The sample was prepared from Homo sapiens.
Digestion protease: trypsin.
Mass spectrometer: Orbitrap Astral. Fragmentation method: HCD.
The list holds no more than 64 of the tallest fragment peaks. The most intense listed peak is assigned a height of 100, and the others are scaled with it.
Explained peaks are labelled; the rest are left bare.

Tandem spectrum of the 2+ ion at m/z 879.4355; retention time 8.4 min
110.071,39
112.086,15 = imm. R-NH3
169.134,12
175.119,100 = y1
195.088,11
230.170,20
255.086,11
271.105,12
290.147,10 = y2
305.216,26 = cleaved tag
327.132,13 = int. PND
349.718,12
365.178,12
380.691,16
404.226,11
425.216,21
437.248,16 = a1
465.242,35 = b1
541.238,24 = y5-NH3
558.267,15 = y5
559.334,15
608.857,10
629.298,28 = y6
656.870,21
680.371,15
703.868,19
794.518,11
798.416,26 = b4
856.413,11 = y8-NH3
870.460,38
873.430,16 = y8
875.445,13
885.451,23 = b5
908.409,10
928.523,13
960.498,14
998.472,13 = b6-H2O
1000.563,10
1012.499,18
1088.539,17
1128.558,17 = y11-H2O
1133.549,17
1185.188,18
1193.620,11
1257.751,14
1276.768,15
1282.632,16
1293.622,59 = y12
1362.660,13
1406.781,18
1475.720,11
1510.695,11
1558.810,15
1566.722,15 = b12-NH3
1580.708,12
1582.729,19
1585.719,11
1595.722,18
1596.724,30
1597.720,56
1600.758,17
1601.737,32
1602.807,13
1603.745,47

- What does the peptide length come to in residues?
  13 residues.

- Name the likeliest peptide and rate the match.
  (tmtpro)-C(cam)FSVSMLAGPNDR
Assignment confidence: high

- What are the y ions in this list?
  y1, y2, y5, y6, y8 and y12.

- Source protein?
  Ubiquitin recognition factor in ER-associated degradation protein 1 (UFD1, Q92890), residues 25 to 37.